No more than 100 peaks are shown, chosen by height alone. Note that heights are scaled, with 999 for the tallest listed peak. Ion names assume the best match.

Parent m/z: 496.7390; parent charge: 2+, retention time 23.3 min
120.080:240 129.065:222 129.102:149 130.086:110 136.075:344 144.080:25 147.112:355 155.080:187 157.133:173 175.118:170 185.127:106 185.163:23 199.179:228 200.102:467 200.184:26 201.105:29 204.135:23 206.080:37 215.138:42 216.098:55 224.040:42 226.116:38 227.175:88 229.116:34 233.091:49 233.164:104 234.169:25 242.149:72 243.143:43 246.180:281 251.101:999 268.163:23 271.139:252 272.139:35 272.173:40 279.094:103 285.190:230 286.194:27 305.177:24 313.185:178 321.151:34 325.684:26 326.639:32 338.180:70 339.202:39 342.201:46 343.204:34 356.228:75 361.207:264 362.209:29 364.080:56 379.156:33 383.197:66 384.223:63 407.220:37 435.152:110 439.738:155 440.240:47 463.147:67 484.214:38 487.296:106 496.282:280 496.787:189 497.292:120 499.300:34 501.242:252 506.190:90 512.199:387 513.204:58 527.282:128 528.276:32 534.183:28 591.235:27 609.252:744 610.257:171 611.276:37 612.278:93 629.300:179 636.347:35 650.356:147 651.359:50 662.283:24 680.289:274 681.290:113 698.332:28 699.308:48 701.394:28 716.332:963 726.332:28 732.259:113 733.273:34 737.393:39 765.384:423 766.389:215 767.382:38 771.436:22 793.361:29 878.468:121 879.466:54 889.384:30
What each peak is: 147.112 y1 +K, 246.180 y2 +V, 361.207 y3 +D, 512.199 y4 +C(triox), 609.252 y5 +P, 680.289 y6 +A, 129.065 b2 +AG, 200.102 b3 +A, 313.185 b4 +I, 384.223 b5 +A, 129.102 y1-H2O, 130.086 y1-NH3, 662.283 y6-H2O, 285.190 a4, 356.228 a5, 242.149 int GAI, 364.080 int PC(triox)D, 463.147 int PC(triox)DV, 201.105 b3 iso1, 286.194 a4 iso1, 362.209 y3 iso1, 513.204 y4 iso1, 610.257 y5 iso1, 681.290 y6 iso1
Proposed sequence: AGAIAPC(triox)DVK (90%)
Mods: trioxidation on C7
Mass error: -1.0 ppm
Protein: Large ribosomal subunit protein uL10 (rplp-0, Q93572)
Position in protein: 113-122
Protein's organism: Caenorhabditis elegans
Precursor neutral mass: 991.463 Da
Order not shown by the fragments: A1-G2

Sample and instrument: Sample: Caenorhabditis elegans. Proteins were proteolysed with trypsin. Measured on Orbitrap Exploris 480 (HCD).